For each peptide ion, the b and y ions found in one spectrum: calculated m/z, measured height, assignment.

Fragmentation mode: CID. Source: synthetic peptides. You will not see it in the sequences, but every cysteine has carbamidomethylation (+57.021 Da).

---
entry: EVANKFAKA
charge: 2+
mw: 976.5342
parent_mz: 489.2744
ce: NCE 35
mz: [218.150, 229.118, 271.650, 289.187, 300.155, 339.700, 375.219, 414.198, 424.753, 436.255, 444.751, 542.293, 564.350, 678.393, 689.362, 749.430, 760.399, 848.499, 888.494]
h: [26, 24, 1, 16, 3, 9, 52, 4, 49, 58, 60, 5, 20, 30, 8, 100, 46, 1, 2]
ion: ["y2", "b2", "b5(2+)", "y3", "b3", "y6(2+)", "y7(2+)", "b4", "y8(2+)", "y4", "b8(2+)", "b5", "y5", "y6", "b6", "y7", "b7", "y8", "b8"]

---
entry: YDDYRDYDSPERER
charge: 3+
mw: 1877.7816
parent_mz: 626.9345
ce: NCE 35
mz: [175.119, 230.635, 279.098, 295.156, 304.162, 343.683, 357.148, 387.199, 394.124, 460.263, 496.193, 526.244, 553.707, 557.188, 583.757, 589.305, 597.223, 645.749, 686.358, 710.270, 713.289, 743.339, 773.390, 788.321, 800.853, 828.316, 852.842, 888.417, 991.379, 1051.480, 1106.406, 1166.507, 1193.438, 1290.491, 1419.534]
h: [1, 3, 1, 1, 1, 2, 1, 100, 1, 1, 32, 24, 1, 1, 2, 1, 1, 1, 1, 1, 8, 1, 1, 1, 1, 17, 6, 1, 1, 1, 29, 1, 1, 1, 1]
ion: ["y1", "y3(2+)", "b2", "y4(2+)", "y2", "y5(2+)", "b5(2+)", "y6(2+)", "b3", "y3", "b7(2+)", "y8(2+)", "b8(2+)", "b4", "y9(2+)", "y4", "b9(2+)", "b10(2+)", "y5", "b11(2+)", "b5", "y11(2+)", "y6", "b12(2+)", "y12(2+)", "b6", "b13(2+)", "y7", "b7", "y8", "b8", "y9", "b9", "b10", "b11"]

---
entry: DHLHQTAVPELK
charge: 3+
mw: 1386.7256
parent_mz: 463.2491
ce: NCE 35
mz: [147.113, 183.592, 195.123, 243.650, 252.122, 253.093, 260.197, 293.184, 316.151, 328.703, 366.675, 379.226, 389.239, 402.193, 443.256, 451.728, 486.292, 500.254, 503.236, 511.785, 564.775, 568.327, 585.361, 621.317, 631.295, 636.857, 656.398, 732.342, 757.445, 803.379, 885.504, 902.448, 1128.543]
h: [3, 1, 1, 6, 1, 12, 63, 1, 14, 1, 17, 3, 1, 28, 13, 100, 37, 4, 14, 3, 24, 16, 13, 2, 2, 1, 15, 1, 12, 5, 7, 26, 1]
ion: ["y1", "b3(2+)", "y3(2+)", "y4(2+)", "b4(2+)", "b2", "y2", "y5(2+)", "b5(2+)", "y6(2+)", "b6(2+)", "y7(2+)", "y3", "b7(2+)", "y8(2+)", "b8(2+)", "y4", "b9(2+)", "b4", "y9(2+)", "b10(2+)", "y10(2+)", "y5", "b11(2+)", "b5", "y11(2+)", "y6", "b6", "y7", "b7", "y8", "b8", "b10"]

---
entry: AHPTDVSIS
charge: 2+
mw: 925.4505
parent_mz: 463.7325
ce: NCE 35
mz: [204.106, 209.103, 219.134, 261.619, 306.156, 306.166, 354.669, 405.234, 407.204, 411.211, 520.261, 522.231, 621.299, 621.309, 708.331, 718.362, 821.415]
h: [1, 2, 6, 1, 3, 3, 2, 1, 1, 100, 1, 1, 8, 8, 21, 2, 18]
ion: ["b4(2+)", "b2", "y2", "b5(2+)", "b3", "y3", "b7(2+)", "y4", "b4", "b8(2+)", "y5", "b5", "b6", "y6", "b7", "y7", "b8"]

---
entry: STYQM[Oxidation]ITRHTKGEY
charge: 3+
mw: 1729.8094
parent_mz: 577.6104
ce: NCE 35
mz: [182.081, 189.087, 248.624, 299.148, 311.124, 352.150, 367.677, 368.145, 445.728, 480.209, 496.240, 496.251, 499.242, 552.793, 597.288, 618.296, 626.311, 627.244, 682.343, 690.340, 710.854, 734.347, 740.328, 771.872, 775.375, 822.396, 841.376, 890.448, 991.496, 997.477, 1104.580, 1134.536, 1235.584, 1251.615]
h: [9, 5, 1, 1, 1, 1, 1, 2, 7, 2, 23, 23, 4, 8, 6, 3, 32, 6, 24, 53, 2, 9, 39, 100, 21, 9, 1, 1, 1, 1, 1, 1, 1, 1]
ion: ["y1", "b2", "y4(2+)", "y5(2+)", "y2", "b3", "y6(2+)", "y3", "y7(2+)", "b4", "y4", "y8(2+)", "b8(2+)", "y9(2+)", "y5", "b10(2+)", "y10(2+)", "b5", "b11(2+)", "y11(2+)", "b12(2+)", "y6", "b6", "y12(2+)", "b13(2+)", "y13(2+)", "b7", "y7", "y8", "b8", "y9", "b9", "b10", "y10"]

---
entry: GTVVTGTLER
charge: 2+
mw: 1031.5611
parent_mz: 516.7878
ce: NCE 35
mz: [159.076, 175.119, 258.145, 288.161, 304.162, 357.213, 388.219, 417.246, 437.753, 458.261, 488.277, 515.282, 518.293, 575.315, 616.330, 676.362, 729.414, 775.431, 858.457, 874.499]
h: [1, 4, 16, 1, 14, 40, 3, 10, 1, 53, 1, 1, 1, 95, 4, 100, 8, 53, 5, 8]
ion: ["b2", "y1", "b3", "y5(2+)", "y2", "b4", "y7(2+)", "y3", "y8(2+)", "b5", "y9(2+)", "b6", "y4", "y5", "b7", "y6", "b8", "y7", "b9", "y8"]

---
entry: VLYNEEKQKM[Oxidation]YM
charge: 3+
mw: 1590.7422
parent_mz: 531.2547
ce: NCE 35
mz: [213.160, 313.122, 358.659, 376.223, 422.706, 438.727, 487.228, 490.266, 551.749, 588.252, 608.770, 619.309, 640.321, 690.302, 716.311, 721.853, 746.844, 748.351, 844.406, 876.446, 973.448, 1004.505, 1102.491, 1132.600]
h: [10, 2, 1, 1, 1, 15, 3, 8, 2, 1, 5, 1, 2, 100, 1, 6, 25, 6, 1, 2, 1, 1, 1, 1]
ion: ["b2", "y2", "y5(2+)", "b3", "y6(2+)", "b7(2+)", "y7(2+)", "b4", "y8(2+)", "y4", "y9(2+)", "b5", "b10(2+)", "y10(2+)", "y5", "b11(2+)", "y11(2+)", "b6", "y6", "b7", "y7", "b8", "y8", "b9"]

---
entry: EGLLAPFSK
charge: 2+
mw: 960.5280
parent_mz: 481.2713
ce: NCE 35
mz: [147.113, 187.071, 234.145, 239.637, 275.155, 300.155, 331.697, 381.213, 388.239, 413.239, 416.750, 478.266, 549.303, 581.329, 662.387, 728.398, 775.471, 815.430, 832.493]
h: [1, 3, 15, 1, 1, 9, 1, 5, 5, 7, 1, 1, 100, 1, 27, 1, 1, 1, 1]
ion: ["y1", "b2", "y2", "y4(2+)", "y5(2+)", "b3", "y6(2+)", "y3", "y7(2+)", "b4", "y8(2+)", "y4", "y5", "b6", "y6", "b7", "y7", "b8", "y8"]

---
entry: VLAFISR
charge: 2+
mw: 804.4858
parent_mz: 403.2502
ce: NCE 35
mz: [175.119, 213.160, 262.151, 284.197, 297.174, 353.716, 375.235, 431.265, 522.303, 544.349, 593.341, 631.381, 706.425]
h: [2, 36, 3, 11, 1, 1, 11, 5, 16, 3, 100, 1, 3]
ion: ["y1", "b2", "y2", "b3", "y5(2+)", "y6(2+)", "y3", "b4", "y4", "b5", "y5", "b6", "y6"]

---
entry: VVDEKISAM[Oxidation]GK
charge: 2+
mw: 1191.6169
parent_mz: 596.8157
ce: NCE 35
mz: [199.144, 204.134, 255.123, 286.158, 314.171, 351.170, 375.713, 386.216, 422.207, 440.234, 443.214, 495.252, 497.747, 509.239, 547.282, 571.309, 622.323, 684.393, 750.418, 771.425, 842.462, 879.460, 989.497, 994.487, 1046.519, 1093.556]
h: [10, 4, 1, 1, 18, 8, 9, 1, 11, 25, 21, 2, 100, 55, 40, 10, 59, 26, 30, 9, 5, 21, 6, 54, 10, 1]
ion: ["b2", "y2", "y5(2+)", "b5(2+)", "b3", "y3", "y7(2+)", "b7(2+)", "y4", "y8(2+)", "b4", "b9(2+)", "y9(2+)", "y5", "y10(2+)", "b5", "y6", "b6", "y7", "b7", "b8", "y8", "b9", "y9", "b10", "y10"]

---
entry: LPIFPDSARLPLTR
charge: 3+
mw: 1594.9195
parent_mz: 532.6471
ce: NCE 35
mz: [175.119, 195.129, 211.144, 243.655, 276.167, 300.197, 324.228, 378.248, 389.251, 413.767, 457.283, 471.297, 486.303, 499.277, 514.796, 555.819, 563.322, 599.388, 636.857, 660.887, 683.376, 693.399, 711.411, 741.925, 755.489, 770.408]
h: [1, 1, 12, 1, 1, 1, 5, 1, 1, 1, 24, 6, 1, 1, 2, 1, 38, 1, 72, 1, 6, 100, 1, 31, 1, 1]
ion: ["y1", "y3(2+)", "b2", "y4(2+)", "y2", "y5(2+)", "b3", "y6(2+)", "y3", "y7(2+)", "y8(2+)", "b4", "y4", "b9(2+)", "y9(2+)", "b10(2+)", "y10(2+)", "y5", "y11(2+)", "b12(2+)", "b6", "y12(2+)", "b13(2+)", "y13(2+)", "y6", "b7"]

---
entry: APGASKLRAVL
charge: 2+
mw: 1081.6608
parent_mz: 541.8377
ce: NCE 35
mz: [169.097, 226.119, 231.170, 297.156, 302.207, 313.187, 350.247, 384.188, 391.238, 393.763, 426.756, 429.282, 457.793, 458.309, 476.290, 506.319, 512.283, 571.393, 625.367, 699.488, 781.468, 786.520, 852.505, 857.557, 914.578, 951.573, 1011.631]
h: [3, 11, 1, 10, 1, 1, 1, 5, 6, 2, 12, 6, 48, 48, 100, 97, 8, 20, 2, 11, 2, 28, 2, 6, 19, 1, 1]
ion: ["b2", "b3", "y2", "b4", "y3", "b7(2+)", "y6(2+)", "b5", "b8(2+)", "y7(2+)", "b9(2+)", "y8(2+)", "y9(2+)", "y4", "b10(2+)", "y10(2+)", "b6", "y5", "b7", "y6", "b8", "y7", "b9", "y8", "y9", "b10", "y10"]

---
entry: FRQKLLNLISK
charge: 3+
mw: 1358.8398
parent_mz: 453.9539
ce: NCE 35
mz: [147.113, 234.145, 280.669, 304.177, 337.211, 344.224, 347.229, 393.753, 400.766, 432.235, 460.313, 464.813, 507.316, 528.842, 560.330, 563.858, 574.356, 607.374, 673.414, 687.440, 786.498, 800.524, 900.541, 928.619, 1013.625, 1056.678]
h: [14, 34, 8, 14, 100, 6, 22, 62, 11, 12, 17, 1, 23, 7, 60, 27, 92, 38, 18, 72, 8, 10, 3, 1, 2, 1]
ion: ["y1", "y2", "b4(2+)", "b2", "b5(2+)", "y6(2+)", "y3", "b6(2+)", "y7(2+)", "b3", "y4", "y8(2+)", "b8(2+)", "y9(2+)", "b4", "b9(2+)", "y5", "b10(2+)", "b5", "y6", "b6", "y7", "b7", "y8", "b8", "y9"]

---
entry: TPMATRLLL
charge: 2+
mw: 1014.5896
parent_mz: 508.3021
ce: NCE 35
mz: [199.108, 245.186, 257.689, 308.213, 329.671, 330.148, 343.732, 358.270, 386.213, 401.185, 409.252, 442.755, 457.778, 502.233, 514.371, 615.419, 658.334, 686.456, 771.418, 817.496, 884.502, 914.549]
h: [9, 7, 1, 1, 12, 12, 3, 1, 26, 11, 21, 100, 67, 1, 5, 30, 8, 41, 26, 33, 14, 1]
ion: ["b2", "y2", "y4(2+)", "y5(2+)", "b6(2+)", "b3", "y6(2+)", "y3", "b7(2+)", "b4", "y7(2+)", "b8(2+)", "y8(2+)", "b5", "y4", "y5", "b6", "y6", "b7", "y7", "b8", "y8"]